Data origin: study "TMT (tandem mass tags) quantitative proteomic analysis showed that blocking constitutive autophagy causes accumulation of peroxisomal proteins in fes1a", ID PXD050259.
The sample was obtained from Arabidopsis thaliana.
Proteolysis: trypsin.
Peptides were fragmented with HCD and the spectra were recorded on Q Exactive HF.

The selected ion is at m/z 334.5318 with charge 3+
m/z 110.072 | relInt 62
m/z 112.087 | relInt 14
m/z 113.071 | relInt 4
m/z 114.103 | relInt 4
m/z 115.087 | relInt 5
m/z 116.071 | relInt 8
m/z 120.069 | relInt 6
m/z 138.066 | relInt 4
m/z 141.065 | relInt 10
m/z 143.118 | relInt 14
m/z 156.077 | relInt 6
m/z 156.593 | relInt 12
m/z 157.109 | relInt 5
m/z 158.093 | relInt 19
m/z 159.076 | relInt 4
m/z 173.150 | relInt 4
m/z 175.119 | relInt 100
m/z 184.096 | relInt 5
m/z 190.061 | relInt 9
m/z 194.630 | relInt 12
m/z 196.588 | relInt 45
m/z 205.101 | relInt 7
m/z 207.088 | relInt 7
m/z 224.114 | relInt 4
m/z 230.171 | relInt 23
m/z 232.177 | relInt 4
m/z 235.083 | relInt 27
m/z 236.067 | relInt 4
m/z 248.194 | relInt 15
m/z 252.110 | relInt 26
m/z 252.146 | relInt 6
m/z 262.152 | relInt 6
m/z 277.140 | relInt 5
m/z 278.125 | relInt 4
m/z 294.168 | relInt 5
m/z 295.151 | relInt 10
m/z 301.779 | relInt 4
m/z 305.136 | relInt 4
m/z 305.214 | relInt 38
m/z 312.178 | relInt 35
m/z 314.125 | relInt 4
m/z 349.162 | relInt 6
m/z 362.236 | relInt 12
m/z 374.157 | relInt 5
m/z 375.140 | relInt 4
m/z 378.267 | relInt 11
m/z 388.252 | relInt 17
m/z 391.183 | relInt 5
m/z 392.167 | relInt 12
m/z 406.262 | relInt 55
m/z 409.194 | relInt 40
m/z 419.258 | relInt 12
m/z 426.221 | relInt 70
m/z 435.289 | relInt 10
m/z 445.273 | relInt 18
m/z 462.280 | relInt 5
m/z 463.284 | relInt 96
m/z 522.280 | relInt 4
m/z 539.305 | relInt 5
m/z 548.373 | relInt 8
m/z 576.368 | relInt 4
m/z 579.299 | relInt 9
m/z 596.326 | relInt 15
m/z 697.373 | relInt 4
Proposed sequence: (tmtpro)-ASIGGHR (confidence 70%)
Fragment matches: 110.072 -> imm(H); 112.087 -> imm(R-NH3); 156.593 -> y2²⁺; 157.109 -> y1-H2O; 158.093 -> y1-NH3; 175.119 -> y1; 205.101 -> y4-NH3²⁺; 252.110 -> internal-GGH; 294.168 -> y2-H2O; 295.151 -> y2-NH3; 305.214 -> whole tag; 312.178 -> y2; 409.194 -> y4-NH3; 426.221 -> y4; 435.289 -> a2; 445.273 -> b2-H2O; 463.284 -> b2; 522.280 -> y5-NH3; 539.305 -> y5; 548.373 -> a3; 576.368 -> b3